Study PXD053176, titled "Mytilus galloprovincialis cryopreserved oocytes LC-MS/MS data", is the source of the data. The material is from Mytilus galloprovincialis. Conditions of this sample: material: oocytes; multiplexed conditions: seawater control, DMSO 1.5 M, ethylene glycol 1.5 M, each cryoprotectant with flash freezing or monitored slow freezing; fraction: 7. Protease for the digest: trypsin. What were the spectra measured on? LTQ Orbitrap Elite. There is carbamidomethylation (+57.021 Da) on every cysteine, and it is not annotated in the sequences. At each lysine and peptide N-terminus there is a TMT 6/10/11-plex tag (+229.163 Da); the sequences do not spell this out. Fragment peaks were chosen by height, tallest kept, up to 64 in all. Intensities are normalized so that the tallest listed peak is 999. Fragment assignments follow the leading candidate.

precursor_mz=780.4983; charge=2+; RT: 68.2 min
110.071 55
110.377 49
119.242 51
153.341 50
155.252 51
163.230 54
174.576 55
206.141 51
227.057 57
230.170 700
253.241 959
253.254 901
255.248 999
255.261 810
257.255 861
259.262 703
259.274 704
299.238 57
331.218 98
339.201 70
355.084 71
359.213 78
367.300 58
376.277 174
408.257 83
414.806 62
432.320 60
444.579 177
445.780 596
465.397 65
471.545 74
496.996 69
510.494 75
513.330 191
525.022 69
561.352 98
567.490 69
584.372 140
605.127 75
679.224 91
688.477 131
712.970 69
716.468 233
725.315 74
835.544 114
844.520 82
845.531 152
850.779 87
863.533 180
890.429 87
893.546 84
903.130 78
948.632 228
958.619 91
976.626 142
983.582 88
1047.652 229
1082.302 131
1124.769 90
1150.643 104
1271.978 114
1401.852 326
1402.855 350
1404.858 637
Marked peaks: {"376.277": "y1 +K", "513.330": "y2 +H", "584.372": "y3 +A", "844.520": "y5 +FI", "359.213": "b1 +E", "716.468": "b2 +K", "863.533": "b3 +F", "976.626": "b4 +I", "1047.652": "b5 +A", "845.531": "b3-H2O", "958.619": "b4-H2O", "331.218": "a1", "688.477": "a2", "835.544": "a3", "110.071": "imm H", "230.170": "cleaved tag"}
Top hit: EKFIAHK
Est. probability: 0.98
Close rivals: n/a
Modified residues: only the fixed ones | Monoisotopic mass: 1558.9804 Da | Error: +1.1 ppm | Cleavages seen: 6 of 6 | Source protein: Uncharacterized protein (MGAL_10B016888, A0A8B6EW25) | Residues: 95-101 | Protein's organism: Mytilus galloprovincialis | Residues the ladder does not order: none